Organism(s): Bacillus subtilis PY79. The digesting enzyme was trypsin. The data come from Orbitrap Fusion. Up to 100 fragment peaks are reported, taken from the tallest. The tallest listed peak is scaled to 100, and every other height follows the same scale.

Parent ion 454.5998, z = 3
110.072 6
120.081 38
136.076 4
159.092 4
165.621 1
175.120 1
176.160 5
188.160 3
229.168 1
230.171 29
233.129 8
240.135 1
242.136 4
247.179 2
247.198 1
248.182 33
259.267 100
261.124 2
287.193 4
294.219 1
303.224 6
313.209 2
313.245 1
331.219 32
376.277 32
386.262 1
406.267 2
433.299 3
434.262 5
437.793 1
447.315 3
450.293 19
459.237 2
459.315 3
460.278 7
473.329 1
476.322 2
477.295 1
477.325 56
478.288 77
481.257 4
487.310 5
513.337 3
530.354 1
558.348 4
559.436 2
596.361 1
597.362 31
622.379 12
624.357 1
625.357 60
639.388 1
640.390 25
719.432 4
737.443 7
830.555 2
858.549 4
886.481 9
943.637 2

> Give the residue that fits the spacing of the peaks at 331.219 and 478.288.
The gap amounts to 147.069; the matching residue is phenylalanine (F) at residue mass 147.068.

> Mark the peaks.
imm F at 120.081, imm Y at 136.076, cleaved tag at 230.171, internal PY-CO at 233.129, internal PY at 261.124, a1 at 303.224, b1 at 331.219, y1 at 376.277, a2 at 450.293, y2-H2O at 459.315, b2-H2O at 460.278, y2 at 477.325, b2 at 478.288, a3 at 597.362, y3-H2O at 622.379, b3 at 625.357, y3 at 640.390, y4-H2O at 719.432, y4 at 737.443

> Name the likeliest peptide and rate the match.
1. (tmt)-TFFPYTK(tmt), 99%

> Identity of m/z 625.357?
m/z 625.357 is due to b3, that is, the first 3 residues (TFF), charge 1+.

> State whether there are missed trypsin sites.
None present.